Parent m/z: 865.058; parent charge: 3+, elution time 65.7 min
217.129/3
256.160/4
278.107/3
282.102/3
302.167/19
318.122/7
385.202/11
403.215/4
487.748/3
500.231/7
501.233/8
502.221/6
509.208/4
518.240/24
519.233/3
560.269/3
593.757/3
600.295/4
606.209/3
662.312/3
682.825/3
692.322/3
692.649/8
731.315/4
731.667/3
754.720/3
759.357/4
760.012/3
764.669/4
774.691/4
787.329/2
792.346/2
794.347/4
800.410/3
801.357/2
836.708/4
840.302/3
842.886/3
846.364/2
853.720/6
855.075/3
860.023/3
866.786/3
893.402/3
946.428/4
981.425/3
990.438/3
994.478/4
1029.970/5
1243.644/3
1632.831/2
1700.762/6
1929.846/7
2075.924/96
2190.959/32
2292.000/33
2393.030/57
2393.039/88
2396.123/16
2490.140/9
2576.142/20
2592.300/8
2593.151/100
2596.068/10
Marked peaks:
mz,ion
692.322,y11++
1700.762,y14 +TTD
2075.924,y17 +PFM
2190.959,y18 +D
2292.000,y19 +T
764.669,y19+++
2393.039,y20 +T
302.167,b3 +SIT
403.215,b4 +T
518.240,b5 +D
893.402,b8 +PFM
981.425,y16-NH3++
1029.970,y17-NH3++
385.202,b4-H2O
500.231,b5-H2O
2593.151,prec
Proposed peptide: SITTDPFMTTDNGNYFWDRPSK, 90%
Modified residues: none
Elemental formula: C115H165N29O38S
Theoretical neutral mass: 2592.1591 Da
Share of listed intensity explained: 61%
Protein: Meprin A subunit beta (MEP1B, Q16820)
Observed mass: 2592.152 Da
Order not fixed by the main ion series: S1-I2, P6-M8, T9-D11, N12-K22

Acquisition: Protein cleavage by trypsin.